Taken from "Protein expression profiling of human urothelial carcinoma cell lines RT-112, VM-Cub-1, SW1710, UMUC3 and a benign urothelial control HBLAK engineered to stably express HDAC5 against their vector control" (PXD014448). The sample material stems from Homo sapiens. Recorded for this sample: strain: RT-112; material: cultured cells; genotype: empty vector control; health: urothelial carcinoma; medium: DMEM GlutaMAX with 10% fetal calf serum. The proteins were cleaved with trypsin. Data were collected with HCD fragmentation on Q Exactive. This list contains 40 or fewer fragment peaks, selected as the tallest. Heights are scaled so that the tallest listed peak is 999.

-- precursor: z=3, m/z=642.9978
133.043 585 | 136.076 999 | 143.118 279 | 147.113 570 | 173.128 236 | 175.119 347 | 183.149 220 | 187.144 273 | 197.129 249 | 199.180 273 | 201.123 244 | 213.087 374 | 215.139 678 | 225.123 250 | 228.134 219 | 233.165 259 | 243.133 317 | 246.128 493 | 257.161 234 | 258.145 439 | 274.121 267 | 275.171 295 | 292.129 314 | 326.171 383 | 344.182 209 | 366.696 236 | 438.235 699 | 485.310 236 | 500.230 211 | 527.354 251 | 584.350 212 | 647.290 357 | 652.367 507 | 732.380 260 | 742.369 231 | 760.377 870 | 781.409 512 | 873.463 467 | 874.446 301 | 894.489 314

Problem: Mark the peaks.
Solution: 147.113: y1 +K, 275.171: y2 +Q, 438.235: y3 +Y, 652.367: y5 +TI, 781.409: y6 +E, 894.489: y7 +L, 500.230: b5, 647.290: b6 +F, 760.377: b7 +L, 873.463: b8 +L, 257.161: y2-H2O, 258.145: y2-NH3, 742.369: b7-H2O, 732.380: a7, 187.144: TI-CO internal, 197.129: TI-H2O internal, 215.139: TI internal, 225.123: LE-H2O internal, 243.133: LE internal, 246.128: LC[Carbamidomethyl]-CO internal, 274.121: LC[Carbamidomethyl] internal, 292.129: YQ internal, 326.171: LET-H2O internal, 344.182: LET internal, 133.043: immonium C(cam), 136.076: immonium Y

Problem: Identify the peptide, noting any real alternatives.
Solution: FGHGTFLLC[Carbamidomethyl]LETIYQK
Probability: 99%
Alternative assignments: none close

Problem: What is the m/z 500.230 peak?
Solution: Ion: b5. m/z: 500.230. Corresponds to the first 5 residues (FGHGT), charge 1+.

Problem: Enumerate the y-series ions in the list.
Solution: y1, y2, y3, y5, y6 and y7.

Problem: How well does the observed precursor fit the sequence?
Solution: The calculated m/z is 642.9976, so the error is +0.3 ppm.